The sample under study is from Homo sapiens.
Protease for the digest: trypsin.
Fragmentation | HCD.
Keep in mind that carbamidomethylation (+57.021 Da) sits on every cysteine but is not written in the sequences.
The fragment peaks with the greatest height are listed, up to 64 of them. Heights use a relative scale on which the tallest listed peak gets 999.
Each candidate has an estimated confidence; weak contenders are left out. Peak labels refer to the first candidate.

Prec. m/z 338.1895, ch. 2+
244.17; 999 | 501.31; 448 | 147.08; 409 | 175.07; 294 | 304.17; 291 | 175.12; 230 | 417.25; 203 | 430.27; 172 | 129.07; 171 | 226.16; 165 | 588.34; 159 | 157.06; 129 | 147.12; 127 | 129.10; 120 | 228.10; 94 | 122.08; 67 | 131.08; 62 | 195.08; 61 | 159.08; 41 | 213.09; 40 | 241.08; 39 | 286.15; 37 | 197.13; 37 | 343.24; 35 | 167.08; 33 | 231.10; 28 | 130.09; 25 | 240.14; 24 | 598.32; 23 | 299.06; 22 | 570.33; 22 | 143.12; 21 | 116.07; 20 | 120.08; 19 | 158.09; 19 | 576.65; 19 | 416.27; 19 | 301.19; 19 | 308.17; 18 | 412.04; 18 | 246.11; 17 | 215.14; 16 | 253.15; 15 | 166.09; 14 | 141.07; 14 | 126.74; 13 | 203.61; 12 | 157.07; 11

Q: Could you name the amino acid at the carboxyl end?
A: Lysine (K)

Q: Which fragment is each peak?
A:
y1	147.12
y2	244.17
y3	343.24
y4	430.27
y5	501.31
y6	588.34
b2	175.07
b3	246.11
y1-H2O	129.10
y1-NH3	130.09
y2-H2O	226.16
y6-H2O	570.33
b2-H2O	157.06
b3-H2O	228.10
a2	147.08
SA-CO internal	131.08
SA-H2O internal	141.07
SA internal	159.08
VP internal	197.13

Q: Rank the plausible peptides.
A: {"SSASVPK": "99%"}

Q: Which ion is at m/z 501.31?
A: m/z: 501.31 | Ion: y5 | Description: the last 5 residues (ASVPK), charge 1+

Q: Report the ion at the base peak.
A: Peak at m/z 244.17, assigned y2: the last 2 residues (PK), charge 1+.